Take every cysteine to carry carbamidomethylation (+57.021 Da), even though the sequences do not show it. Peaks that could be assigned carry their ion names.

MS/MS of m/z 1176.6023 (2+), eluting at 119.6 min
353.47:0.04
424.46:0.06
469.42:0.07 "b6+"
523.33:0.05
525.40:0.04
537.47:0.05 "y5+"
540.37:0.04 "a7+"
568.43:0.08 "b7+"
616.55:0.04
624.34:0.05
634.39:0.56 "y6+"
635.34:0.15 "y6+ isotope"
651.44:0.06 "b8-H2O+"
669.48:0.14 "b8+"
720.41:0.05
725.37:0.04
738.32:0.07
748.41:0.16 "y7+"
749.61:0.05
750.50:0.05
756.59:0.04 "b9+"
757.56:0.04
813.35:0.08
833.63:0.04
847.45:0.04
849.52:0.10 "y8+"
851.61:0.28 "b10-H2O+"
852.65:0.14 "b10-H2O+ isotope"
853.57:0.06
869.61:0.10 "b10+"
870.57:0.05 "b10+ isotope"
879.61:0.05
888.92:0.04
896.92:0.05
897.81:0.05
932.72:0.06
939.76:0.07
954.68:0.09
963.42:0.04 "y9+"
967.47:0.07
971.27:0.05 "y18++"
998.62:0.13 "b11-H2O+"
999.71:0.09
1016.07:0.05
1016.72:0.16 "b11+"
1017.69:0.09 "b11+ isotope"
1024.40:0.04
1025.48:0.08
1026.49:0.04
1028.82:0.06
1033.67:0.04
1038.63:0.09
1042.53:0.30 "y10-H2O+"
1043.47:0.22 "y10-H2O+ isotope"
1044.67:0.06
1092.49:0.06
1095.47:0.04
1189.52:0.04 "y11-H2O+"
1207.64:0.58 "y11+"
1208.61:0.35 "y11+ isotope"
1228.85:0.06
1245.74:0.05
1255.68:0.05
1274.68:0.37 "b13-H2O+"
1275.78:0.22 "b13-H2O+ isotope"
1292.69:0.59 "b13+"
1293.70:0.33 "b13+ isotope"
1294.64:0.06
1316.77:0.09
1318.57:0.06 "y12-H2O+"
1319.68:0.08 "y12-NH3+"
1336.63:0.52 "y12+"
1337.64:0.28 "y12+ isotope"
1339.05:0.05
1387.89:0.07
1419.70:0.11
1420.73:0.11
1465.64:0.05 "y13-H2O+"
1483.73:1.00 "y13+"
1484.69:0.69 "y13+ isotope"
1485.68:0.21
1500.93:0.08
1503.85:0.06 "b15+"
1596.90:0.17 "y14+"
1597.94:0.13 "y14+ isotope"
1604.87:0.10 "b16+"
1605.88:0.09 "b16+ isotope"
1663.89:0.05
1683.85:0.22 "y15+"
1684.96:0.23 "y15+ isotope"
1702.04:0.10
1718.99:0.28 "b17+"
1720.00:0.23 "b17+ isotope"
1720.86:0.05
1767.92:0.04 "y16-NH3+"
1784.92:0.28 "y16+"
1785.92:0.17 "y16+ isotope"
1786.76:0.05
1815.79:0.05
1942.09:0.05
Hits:
1. AAVLGGVTSIFEM(+15.99)PNTNPSTTTK 90%
Mass error: +9.4 ppm
Explained intensity: 76%
Bond coverage: 14 of 22
Protein: Dihydroorotase (B9G79_05850, A0A1Z3N6M5)
Measured neutral mass: 2351.190 Da

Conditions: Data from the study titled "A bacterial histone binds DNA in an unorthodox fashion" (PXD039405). Recorded for this sample: organism: Bdellovibrio bacteriovorus; material: cells; extract: sucrose gradient top fraction (soluble cytosolic proteins); method: LTQ Orbitrap Velos, CID, 120 min stepped gradient. The digestion used trypsin. Fragmentation method: CID. Fragments were measured at unit resolution, so match them within 0.5 m/z.